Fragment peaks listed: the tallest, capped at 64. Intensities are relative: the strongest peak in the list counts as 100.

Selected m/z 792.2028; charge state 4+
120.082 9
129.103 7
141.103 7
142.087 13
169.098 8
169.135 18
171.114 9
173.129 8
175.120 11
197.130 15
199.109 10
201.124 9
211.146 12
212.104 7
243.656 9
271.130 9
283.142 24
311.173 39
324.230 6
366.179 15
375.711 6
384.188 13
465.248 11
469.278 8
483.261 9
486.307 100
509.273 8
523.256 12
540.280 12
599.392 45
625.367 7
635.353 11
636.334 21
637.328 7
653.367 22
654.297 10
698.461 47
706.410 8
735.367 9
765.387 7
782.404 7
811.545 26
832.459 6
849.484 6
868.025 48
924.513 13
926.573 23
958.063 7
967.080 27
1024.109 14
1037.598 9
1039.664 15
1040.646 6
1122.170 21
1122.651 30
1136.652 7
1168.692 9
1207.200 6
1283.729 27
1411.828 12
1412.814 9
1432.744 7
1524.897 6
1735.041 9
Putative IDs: {"(ac)-VEPANTVGLPVNPTPLLKDELDIVIPTIR": "99%"}
Precursor error: +3.9 ppm | Intensity explained: 75%
Ion assignments:
y1: 175.120
y4: 486.307
y4^2: 243.656
y5: 599.392
y6: 698.461
y7: 811.545
y8: 926.573
y9: 1039.664
y10: 1168.692
y11: 1283.729
y12: 1411.828
y12^2: 706.410
y13: 1524.897
y15: 1735.041
y15^2: 868.025
y17^2: 967.080
y18^2: 1024.109
y20^2: 1122.170
y22^2: 1207.200
b1: 142.087
b2: 271.130
y4-17: 469.278
y17-18^2: 958.063
b7-18: 735.367
PA-28 internal: 141.103
PA internal: 169.098
PV-28 internal: 169.135
GL internal: 171.114
TV-28 internal: 173.129
PV internal: 197.130
PT internal: 199.109
TV internal: 201.124
LP internal: 211.146
NP internal: 212.104
PAN internal: 283.142
PVN internal: 311.173
PLL internal: 324.230
PANT internal: 384.188
PANTV internal: 483.261
PVNPT internal: 509.273
PANTVG internal: 540.280

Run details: The sample material stems from Arabidopsis thaliana. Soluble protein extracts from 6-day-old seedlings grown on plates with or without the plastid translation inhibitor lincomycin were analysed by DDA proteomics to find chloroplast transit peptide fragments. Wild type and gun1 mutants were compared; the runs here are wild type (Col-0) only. The sample: strain: Col-0; genotype: wild type; material: seedlings (cotyledons); treatment: lincomycin; time: 6 days after sowing; extract: soluble protein fraction. Enzymatic digestion was performed using trypsin. Spectrometer: Q Exactive.